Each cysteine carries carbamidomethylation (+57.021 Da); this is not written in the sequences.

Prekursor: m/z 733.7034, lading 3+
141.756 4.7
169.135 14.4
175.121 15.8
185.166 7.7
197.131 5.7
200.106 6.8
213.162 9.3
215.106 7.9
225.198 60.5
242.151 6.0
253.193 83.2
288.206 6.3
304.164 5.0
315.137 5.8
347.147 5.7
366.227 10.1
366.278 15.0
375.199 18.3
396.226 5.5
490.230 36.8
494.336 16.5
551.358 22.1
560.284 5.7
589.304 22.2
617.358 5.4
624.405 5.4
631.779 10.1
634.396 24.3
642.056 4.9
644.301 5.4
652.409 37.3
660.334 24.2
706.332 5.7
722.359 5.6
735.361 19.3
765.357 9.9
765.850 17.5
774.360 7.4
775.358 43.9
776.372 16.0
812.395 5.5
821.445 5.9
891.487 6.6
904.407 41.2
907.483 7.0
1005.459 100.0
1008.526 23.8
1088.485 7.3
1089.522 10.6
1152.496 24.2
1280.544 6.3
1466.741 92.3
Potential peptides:
1. (+26.02)-ILLQGTPVAQM(+15.99)TEDAVDAER (0.85)
2. anything else (0.15)
Mods: an acetaldehyde adduct on the N-terminus and oxidation on M11 | Error: -0.2 ppm | Share of listed intensity explained: 71% | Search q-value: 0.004 | Precursor neutral mass: 2198.088 Da
Labelled peaks: 169.135 is PV-CO internal | 175.121 is y1 | 197.131 is PV internal | 200.106 is AQ internal | 215.106 is VD internal | 225.198 is a2 | 242.151 is LQ internal | 253.193 is b2 | 304.164 is y2 | 366.278 is b3 | 375.199 is y3 | 396.226 is PVAQ internal | 490.230 is y4 | 494.336 is b4 | 551.358 is b5 | 589.304 is y5 | 631.779 is y11-H2O 2+ | 634.396 is b6-H2O | 652.409 is b6 | 660.334 is y6 | 765.357 is y14-H2O 2+ | 765.850 is y14-NH3 2+ | 774.360 is y14 2+ | 775.358 is y7 | 904.407 is y8 | 1005.459 is y9 | 1152.496 is y10 | 1280.544 is y11

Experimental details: The sample analysed here came from Homo sapiens. Sample details: material: laser-microdissected glomeruli (FFPE kidney biopsy); clinical group: C3 glomerulonephritis. The protease here was trypsin.